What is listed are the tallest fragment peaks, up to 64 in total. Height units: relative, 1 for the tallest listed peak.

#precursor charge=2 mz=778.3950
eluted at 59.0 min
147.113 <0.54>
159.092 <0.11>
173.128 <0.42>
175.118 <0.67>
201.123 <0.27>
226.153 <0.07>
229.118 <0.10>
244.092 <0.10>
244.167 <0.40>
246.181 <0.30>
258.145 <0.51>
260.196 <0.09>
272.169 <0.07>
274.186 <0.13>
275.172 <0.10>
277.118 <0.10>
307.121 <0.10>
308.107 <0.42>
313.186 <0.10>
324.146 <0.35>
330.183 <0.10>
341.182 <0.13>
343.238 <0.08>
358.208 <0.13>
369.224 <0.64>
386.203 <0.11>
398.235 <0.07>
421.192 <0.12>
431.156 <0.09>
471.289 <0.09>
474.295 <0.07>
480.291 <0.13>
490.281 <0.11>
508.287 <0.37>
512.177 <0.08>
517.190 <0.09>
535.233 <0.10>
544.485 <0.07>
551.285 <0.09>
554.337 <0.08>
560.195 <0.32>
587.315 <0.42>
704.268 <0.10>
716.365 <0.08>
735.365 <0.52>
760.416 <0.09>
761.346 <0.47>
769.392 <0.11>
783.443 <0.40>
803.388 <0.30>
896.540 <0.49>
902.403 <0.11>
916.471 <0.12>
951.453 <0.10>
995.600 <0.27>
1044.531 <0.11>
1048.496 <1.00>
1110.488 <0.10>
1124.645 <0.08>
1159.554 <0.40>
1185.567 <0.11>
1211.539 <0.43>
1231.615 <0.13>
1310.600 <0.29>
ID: TVGIHPTC[Carbamidomethyl]SEEVVK
Estimated confidence: near certain
Error: +2.7 ppm
Intensity explained: 33%
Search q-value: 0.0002
Protein match: Thioredoxin reductase 2, mitochondrial (TXNRD2, Q9NNW7)
Observed mass: 1554.775 Da
Peak identities:
| m/z | ion |
|---|---|
| 1048.50 | y9 |
| 147.11 | y1 |
| 258.15 | b3 |
| 1211.54 | b11 |
| 173.13 | a2 |
| 508.29 | b5 |
| 246.18 | y2 |
| 1310.60 | b12 |
| 201.12 | b2 |
| 480.29 | a5 |
| 490.28 | b5-H2O |
| 1185.57 | y10 |
| 769.39 | prec-H2O(2+) |
| 951.45 | y8 |
| 474.30 | y4 |

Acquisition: The sample material stems from Homo sapiens. Experimental condition: material: primary meningeal cells; extract: tryptic digest, total proteome. Protease used: trypsin. The data come from Q Exactive HF.